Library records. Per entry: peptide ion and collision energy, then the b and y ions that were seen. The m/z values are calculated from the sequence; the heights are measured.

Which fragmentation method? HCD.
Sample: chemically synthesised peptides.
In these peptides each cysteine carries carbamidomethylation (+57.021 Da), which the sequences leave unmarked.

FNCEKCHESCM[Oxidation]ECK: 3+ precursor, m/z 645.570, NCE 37
147.1128	24	y1
262.1186	45	b2
307.1435	100	y2
415.6457	2	y6 2+
422.1493	9	b3
436.1860	14	y3
488.6918	5	b7 2+
548.6965	7	y8 2+
551.1918	5	b4
553.2131	4	b8 2+
583.2214	14	y4
628.7118	11	y9 2+
676.7444	3	b10 2+
692.7593	14	y10 2+
743.2521	14	y5
757.2806	14	y11 2+
830.2841	44	y6
837.2959	28	y12 2+
839.3174	4	b6
894.3173	14	y13 2+
959.3267	26	y7
1096.3856	14	y8
1256.4163	10	y9

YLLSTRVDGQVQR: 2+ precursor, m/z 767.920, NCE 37
175.1190	59	y1
277.1547	67	b2
303.1775	17	y2
587.3260	100	y5
702.3529	19	y6
801.4213	24	y7
948.5149	62	b8
1133.5950	18	b10
1360.7219	15	b12

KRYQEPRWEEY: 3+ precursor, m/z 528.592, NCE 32
182.0812	84	y1
285.2033	4	b2
479.7645	11	b7 2+
572.8041	10	b8 2+
637.3254	66	b9 2+
701.8467	100	b10 2+
705.3679	17	b5
782.3468	4	y5
879.3995	11	y6

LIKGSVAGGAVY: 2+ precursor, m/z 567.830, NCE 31
182.0812	99	y1
227.1754	9	b2
281.1496	46	y2
335.2183	1	b7 2+
352.1867	1	y3
355.2704	1	b3
363.7291	5	b8 2+
392.2398	27	b9 2+
409.2082	1	y4
412.2918	2	b4
427.7584	15	b10 2+
466.2296	1	y5
499.3239	3	b5
537.2667	1	y6
598.3923	8	b6
636.3351	1	y7
669.4294	9	b7
726.4509	4	b8
780.3887	1	y9
783.4723	37	b9
854.5094	100	b10
908.4836	10	y10
953.5778	19	b11
1021.5677	1	y11